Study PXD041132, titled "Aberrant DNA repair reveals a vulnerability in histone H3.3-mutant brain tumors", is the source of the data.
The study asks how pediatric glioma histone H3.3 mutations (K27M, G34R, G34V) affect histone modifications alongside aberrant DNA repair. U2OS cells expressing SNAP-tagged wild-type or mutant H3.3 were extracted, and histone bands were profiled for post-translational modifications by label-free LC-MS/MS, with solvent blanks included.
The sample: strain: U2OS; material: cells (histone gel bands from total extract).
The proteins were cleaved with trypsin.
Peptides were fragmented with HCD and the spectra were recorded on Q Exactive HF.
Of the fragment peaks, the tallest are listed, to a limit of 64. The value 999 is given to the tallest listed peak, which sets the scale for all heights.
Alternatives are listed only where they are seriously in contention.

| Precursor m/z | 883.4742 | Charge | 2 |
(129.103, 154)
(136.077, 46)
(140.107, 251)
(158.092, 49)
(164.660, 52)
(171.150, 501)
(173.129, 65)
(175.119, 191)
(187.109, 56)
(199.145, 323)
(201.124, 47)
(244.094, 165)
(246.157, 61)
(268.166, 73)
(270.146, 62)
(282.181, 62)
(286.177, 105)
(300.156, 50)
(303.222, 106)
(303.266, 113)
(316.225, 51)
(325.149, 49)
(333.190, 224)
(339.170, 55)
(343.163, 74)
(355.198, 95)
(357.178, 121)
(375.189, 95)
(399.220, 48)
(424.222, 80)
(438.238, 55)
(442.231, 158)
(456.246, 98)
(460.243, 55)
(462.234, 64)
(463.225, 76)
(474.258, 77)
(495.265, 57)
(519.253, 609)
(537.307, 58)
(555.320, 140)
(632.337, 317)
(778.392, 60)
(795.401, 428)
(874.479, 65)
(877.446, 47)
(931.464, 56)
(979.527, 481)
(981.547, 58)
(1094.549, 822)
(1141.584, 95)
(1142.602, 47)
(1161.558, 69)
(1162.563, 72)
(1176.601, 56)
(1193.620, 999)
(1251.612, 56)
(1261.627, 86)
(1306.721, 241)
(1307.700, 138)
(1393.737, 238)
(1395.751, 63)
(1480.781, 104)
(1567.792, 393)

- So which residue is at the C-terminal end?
  The residue is arginine (R).

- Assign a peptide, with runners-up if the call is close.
  VVSSSIVDK[Propionyl]YIGESAR (confidence 90%)

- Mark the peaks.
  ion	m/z
y_10+	1193.620
y_9+	1094.549
y_5+	519.253
a_2+	171.150
y_8+	979.527
y_7+	795.401
y_14+	1567.792
b_2+	199.145
y_6+	632.337
y_11+	1306.721
y_12+	1393.737
y_3+	333.190
y_1+	175.119
b_5-H2O+	442.231
b_6-H2O+	555.320
b_3+	286.177
y_13+	1480.781
internal SSSI	375.189
b_4-H2O+	355.198
b_3-H2O+	268.166
internal SI-CO	173.129
precursor-H2O++	874.479
y_4+	462.234
y_2+	246.157
y_10-NH3+	1176.601
internal VS	187.109
b_5+	460.243
internal DK[Propionyl]	300.156
y_1-NH3+	158.092
internal SI	201.124
imm. Y	136.077

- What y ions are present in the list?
  y1, y2, y3, y4, y5, y6, y7, y8, y9, y10, y11, y12, y13 and y14.

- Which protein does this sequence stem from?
  26S proteasome regulatory subunit 10B (PSMC6, P62333), residues 198 to 213.